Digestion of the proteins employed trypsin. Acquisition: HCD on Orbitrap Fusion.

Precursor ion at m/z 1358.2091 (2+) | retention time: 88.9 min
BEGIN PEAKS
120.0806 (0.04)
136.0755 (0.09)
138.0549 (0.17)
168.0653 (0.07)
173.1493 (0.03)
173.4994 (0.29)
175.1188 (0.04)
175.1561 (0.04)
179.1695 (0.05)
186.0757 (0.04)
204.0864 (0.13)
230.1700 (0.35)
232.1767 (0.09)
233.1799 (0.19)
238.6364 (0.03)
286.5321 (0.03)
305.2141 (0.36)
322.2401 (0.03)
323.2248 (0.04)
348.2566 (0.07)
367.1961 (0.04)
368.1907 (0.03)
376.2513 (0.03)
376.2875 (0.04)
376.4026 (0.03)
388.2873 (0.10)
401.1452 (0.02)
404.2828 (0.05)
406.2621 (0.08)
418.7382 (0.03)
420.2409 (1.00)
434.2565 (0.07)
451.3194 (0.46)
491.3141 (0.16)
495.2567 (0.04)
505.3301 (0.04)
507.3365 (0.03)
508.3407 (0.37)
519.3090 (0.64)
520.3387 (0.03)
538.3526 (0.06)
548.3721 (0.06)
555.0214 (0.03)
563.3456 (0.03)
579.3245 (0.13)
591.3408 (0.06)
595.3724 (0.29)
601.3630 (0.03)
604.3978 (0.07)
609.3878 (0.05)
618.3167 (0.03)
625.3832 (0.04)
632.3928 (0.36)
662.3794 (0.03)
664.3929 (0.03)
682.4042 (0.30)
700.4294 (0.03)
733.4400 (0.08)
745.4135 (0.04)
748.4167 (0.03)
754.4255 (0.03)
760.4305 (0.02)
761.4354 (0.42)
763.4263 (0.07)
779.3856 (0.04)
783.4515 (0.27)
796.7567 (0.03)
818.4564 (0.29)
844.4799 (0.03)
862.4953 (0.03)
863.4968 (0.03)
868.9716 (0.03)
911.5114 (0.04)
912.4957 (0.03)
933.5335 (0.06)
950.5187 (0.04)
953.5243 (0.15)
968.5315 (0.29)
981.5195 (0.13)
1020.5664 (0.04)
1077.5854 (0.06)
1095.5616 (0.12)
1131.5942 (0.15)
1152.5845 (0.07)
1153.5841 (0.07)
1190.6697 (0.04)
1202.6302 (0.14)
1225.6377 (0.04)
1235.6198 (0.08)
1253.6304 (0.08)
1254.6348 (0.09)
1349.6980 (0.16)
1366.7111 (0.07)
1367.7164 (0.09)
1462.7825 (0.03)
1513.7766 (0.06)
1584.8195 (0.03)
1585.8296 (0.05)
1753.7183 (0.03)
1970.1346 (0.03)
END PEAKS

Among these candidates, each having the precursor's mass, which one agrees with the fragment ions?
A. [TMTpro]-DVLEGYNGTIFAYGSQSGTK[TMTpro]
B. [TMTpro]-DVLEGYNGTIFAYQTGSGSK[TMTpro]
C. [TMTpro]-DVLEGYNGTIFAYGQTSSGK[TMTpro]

Candidate C, [TMTpro]-DVLEGYNGTIFAYGQTSSGK[TMTpro].

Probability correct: 99%
Peak labels:
120.0806 → immonium F
136.0755 → immonium Y
305.2141 → whole tag
420.2409 → b1
451.3194 → y1
491.3141 → a2
495.2567 → IFAY internal
508.3407 → y2
519.3090 → b2
595.3724 → y3
604.3978 → a3
632.3928 → b3
664.3929 → y4-H2O
682.4042 → y4
733.4400 → a4
761.4354 → b4
783.4515 → y5
818.4564 → b5
911.5114 → y6
950.5187 → y7-H2O
953.5243 → a6
968.5315 → y7
981.5195 → b6
1095.5616 → b7
1131.5942 → y8
1152.5845 → b8
1153.5841 → b8 isotope
1202.6302 → y9
1225.6377 → a9
1235.6198 → b9-H2O
1253.6304 → b9
1254.6348 → b9 isotope
1349.6980 → y10
1366.7111 → b10
1367.7164 → b10 isotope
1462.7825 → y11
1513.7766 → b11
1584.8195 → b12
1585.8296 → b12 isotope